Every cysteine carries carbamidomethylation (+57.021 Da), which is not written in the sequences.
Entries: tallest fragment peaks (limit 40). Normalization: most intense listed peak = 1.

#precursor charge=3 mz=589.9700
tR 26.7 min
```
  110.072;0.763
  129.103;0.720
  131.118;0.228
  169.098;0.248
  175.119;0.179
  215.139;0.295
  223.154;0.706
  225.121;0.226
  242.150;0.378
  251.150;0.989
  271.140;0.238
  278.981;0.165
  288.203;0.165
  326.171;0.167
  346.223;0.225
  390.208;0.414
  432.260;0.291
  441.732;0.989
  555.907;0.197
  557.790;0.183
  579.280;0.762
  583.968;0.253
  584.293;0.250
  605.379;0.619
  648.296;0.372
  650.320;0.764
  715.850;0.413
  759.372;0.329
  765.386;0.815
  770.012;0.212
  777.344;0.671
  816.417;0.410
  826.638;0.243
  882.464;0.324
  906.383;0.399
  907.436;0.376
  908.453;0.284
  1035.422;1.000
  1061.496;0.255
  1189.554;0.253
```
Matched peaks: 1035.422: y8 | 251.150: b2 | 110.072: imm(H) | 223.154: a2 | 777.344: y6 | 605.379: b5 | 390.208: y3 | 906.383: y7 | 242.150: LQ internal | 648.296: y5 | 759.372: y12++ | 583.968: prec-H2O+++ | 584.293: prec-NH3+++ | 346.223: b3-H2O | 175.119: y1
Assignment: HLLQLKEEEEETNR (high)
Modified residues: none; Monoisotopic mass: 1766.8799 Da; Precursor mass error: +4.7 ppm; Matched intensity: 45%; Bonds covered: 8 of 13; Neutral mass: 1766.888 Da; Order not shown by the fragments: H1-L2, L3-L5, T12-N13

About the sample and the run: The sample originates from Homo sapiens. Proteins were subjected to digestion with trypsin. Precursors were fragmented using HCD.